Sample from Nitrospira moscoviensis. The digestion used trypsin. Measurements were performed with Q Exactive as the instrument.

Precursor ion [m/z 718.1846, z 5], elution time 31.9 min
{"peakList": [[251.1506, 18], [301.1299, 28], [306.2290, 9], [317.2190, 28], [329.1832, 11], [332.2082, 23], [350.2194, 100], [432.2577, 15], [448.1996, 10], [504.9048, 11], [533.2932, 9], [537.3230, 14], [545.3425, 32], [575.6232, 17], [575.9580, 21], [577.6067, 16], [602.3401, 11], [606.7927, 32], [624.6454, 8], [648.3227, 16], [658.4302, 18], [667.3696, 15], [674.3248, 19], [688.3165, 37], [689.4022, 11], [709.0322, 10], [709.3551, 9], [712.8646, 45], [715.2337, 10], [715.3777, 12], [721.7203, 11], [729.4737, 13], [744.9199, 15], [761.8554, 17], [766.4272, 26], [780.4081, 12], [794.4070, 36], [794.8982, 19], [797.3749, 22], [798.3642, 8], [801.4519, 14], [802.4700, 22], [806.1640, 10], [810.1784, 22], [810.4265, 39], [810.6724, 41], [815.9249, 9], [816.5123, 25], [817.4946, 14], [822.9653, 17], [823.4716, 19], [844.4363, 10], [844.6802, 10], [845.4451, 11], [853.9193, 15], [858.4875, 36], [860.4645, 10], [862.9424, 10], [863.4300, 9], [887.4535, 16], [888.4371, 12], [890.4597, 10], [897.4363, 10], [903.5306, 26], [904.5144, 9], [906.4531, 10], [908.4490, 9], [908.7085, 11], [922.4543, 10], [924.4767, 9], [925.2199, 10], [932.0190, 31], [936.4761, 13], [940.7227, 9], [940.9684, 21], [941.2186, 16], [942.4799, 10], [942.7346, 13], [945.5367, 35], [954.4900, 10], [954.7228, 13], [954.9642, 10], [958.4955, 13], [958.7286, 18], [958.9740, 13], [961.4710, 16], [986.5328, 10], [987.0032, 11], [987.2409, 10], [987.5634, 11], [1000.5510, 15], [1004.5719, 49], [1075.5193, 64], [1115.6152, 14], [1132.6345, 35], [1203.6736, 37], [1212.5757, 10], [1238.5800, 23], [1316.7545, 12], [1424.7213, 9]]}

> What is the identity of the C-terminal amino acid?
Lysine [K].

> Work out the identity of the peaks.
* 317.22 = y3
* 533.29 = y5
* 689.40 = y6
* 903.53 = y8
* 1004.57 = y9
* 1132.63 = y10
* 1203.67 = y11
* 602.34 = y11 2+
* 1316.75 = y12
* 766.43 = y14 2+
* 822.97 = y15 2+
* 858.49 = y16 2+
* 932.02 = y17 2+
* 1000.55 = y18 2+
* 667.37 = y18 3+
* 721.72 = y19 3+
* 350.22 = b3
* 802.47 = b7
* 1424.72 = b13
* 712.86 = b13 2+
* 794.41 = b14 2+
* 575.62 = b15 3+
* 624.65 = b16 3+
* 648.32 = b17 3+
* 1115.62 = y10-NH3
* 332.21 = b3-H2O
* 853.92 = b15-H2O 2+
* 329.18 = internal LSQ
* 448.20 = internal YHF
* 575.96 = b15 3+ 13C
* 823.47 = y15 2+ 13C

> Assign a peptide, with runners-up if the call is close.
VLHPQRASYGISDYHFALSQLAQTTLRSEIGK
Match probability: 0.99
Alternative assignments: none

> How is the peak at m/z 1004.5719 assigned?
Assignment for m/z 1004.5719: y9, i.e. the last 9 residues (TTLRSEIGK), charge 1+.